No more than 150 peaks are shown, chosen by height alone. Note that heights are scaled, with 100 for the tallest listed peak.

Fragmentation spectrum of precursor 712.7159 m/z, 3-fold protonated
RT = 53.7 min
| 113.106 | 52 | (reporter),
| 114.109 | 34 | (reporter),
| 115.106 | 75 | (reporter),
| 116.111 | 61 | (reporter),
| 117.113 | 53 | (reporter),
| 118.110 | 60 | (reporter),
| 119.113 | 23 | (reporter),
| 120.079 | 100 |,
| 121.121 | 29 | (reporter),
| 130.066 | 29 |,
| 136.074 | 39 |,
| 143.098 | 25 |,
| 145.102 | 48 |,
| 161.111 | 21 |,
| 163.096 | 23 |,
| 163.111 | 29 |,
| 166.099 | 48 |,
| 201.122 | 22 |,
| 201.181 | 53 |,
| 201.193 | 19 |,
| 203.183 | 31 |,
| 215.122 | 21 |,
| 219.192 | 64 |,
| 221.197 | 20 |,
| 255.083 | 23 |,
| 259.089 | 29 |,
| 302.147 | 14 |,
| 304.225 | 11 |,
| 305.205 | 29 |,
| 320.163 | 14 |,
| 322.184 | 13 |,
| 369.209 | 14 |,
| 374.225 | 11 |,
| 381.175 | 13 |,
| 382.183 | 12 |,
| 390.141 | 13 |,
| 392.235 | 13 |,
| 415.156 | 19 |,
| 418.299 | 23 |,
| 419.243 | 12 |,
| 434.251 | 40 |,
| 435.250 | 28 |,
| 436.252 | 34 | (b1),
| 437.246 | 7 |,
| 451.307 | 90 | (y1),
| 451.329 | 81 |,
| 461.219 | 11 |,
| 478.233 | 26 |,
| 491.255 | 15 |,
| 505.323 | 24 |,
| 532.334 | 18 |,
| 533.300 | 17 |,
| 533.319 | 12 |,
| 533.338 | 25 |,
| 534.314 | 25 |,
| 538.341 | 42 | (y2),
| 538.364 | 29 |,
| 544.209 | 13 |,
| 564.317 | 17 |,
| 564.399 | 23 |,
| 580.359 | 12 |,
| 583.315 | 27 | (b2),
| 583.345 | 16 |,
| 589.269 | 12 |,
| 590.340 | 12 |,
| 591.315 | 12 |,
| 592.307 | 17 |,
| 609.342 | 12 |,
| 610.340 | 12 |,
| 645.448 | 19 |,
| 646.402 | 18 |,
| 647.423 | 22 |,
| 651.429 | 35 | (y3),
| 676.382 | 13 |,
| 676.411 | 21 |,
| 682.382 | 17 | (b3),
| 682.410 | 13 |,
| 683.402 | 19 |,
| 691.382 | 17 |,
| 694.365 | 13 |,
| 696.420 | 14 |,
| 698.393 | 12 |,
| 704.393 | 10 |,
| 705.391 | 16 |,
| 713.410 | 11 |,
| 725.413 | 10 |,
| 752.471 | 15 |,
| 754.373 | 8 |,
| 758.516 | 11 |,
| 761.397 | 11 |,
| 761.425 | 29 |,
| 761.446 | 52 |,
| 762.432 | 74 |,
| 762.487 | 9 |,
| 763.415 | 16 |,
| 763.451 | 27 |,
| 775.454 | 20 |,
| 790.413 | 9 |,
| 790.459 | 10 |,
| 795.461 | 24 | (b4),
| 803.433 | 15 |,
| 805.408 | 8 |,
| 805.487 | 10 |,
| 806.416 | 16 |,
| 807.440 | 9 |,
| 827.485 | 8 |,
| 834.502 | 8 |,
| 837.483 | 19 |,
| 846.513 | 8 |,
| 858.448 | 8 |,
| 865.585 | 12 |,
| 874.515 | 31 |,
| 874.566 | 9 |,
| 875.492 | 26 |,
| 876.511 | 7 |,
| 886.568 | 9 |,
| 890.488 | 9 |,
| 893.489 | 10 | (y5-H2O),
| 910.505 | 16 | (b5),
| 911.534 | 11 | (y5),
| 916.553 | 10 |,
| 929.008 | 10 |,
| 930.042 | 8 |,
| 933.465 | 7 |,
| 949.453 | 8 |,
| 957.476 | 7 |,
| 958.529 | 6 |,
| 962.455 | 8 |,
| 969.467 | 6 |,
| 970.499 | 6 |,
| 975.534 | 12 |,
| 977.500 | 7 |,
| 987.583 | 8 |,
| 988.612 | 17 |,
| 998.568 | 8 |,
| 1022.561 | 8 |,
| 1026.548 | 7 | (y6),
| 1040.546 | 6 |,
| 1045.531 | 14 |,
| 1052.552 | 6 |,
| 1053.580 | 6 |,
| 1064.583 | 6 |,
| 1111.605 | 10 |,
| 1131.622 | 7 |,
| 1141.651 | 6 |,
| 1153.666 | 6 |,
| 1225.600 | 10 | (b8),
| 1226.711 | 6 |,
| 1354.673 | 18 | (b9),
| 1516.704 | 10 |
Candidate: [iTRAQ8plex]-MFVLDEADEMLSK[iTRAQ8plex] 90%
Formula: C80[13C]14H154N20[15N]2O29S2
Explained intensity: 24%
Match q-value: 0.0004
Precursor neutral mass: 2135.126 Da

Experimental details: This one is from Arachis hypogaea. Experimental condition: run type: fraction series; material: shell; extract: high-pH reversed-phase peptide fraction; itraq channels: mixed treatment conditions. Enzymatic digestion was performed using trypsin. Mass spectrometer used: TripleTOF 5600.